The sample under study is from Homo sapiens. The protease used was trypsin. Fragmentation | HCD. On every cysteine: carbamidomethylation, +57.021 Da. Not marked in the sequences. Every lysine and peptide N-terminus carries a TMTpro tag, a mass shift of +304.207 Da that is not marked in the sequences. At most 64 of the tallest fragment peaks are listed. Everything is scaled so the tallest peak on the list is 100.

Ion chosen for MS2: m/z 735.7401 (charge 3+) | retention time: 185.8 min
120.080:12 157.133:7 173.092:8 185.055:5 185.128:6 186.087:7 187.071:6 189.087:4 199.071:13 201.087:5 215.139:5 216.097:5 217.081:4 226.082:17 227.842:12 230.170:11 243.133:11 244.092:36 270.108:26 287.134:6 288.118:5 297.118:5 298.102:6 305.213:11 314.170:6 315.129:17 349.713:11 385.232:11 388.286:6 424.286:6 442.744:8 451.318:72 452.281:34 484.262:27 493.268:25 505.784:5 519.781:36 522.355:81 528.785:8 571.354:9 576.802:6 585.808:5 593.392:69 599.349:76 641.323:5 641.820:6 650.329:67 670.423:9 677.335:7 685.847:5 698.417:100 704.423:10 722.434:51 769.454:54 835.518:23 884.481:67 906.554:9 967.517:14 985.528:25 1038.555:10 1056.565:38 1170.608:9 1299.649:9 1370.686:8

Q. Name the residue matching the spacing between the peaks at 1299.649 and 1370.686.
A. It works out to 71.037, which fits alanine (A) (residue mass 71.037).

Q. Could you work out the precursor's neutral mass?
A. 2204.198 Da = 3 × (m/z − 1.00728).

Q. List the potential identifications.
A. FFVADTANEALEAAK (secure)

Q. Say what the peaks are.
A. {"120.080": "imm(F)", "157.133": "internal AL-CO", "173.092": "internal TA", "185.128": "internal AL", "186.087": "internal AN", "187.071": "internal AD", "189.087": "internal DT-CO", "199.071": "internal DT-H2O", "201.087": "internal EA", "215.139": "internal LE-CO", "216.097": "internal NE-CO", "217.081": "internal DT", "226.082": "internal NE-H2O", "243.133": "internal LE", "244.092": "internal NE", "270.108": "internal ADT-H2O", "287.134": "internal TAN", "288.118": "internal ADT", "297.118": "internal ANE-H2O", "305.213": "tag ion", "314.170": "internal EAL", "315.129": "internal ANE", "424.286": "a1", "451.318": "y1", "452.281": "b1", "522.355": "y2", "571.354": "a2", "593.392": "y3", "599.349": "b2", "670.423": "a3", "698.417": "b3", "704.423": "y4-H2O", "722.434": "y4", "769.454": "b4", "835.518": "y5", "884.481": "b5", "906.554": "y6", "967.517": "b6-H2O", "985.528": "b6", "1038.555": "b7-H2O", "1056.565": "b7", "1170.608": "b8", "1299.649": "b9", "1370.686": "b10"}

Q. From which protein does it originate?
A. Succinate--CoA ligase [GDP-forming] subunit beta, mitochondrial (SUCLG2, Q96I99), residues 59 to 73.

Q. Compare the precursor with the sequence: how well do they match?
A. +0.5 ppm, based on a calculated m/z of 735.7398.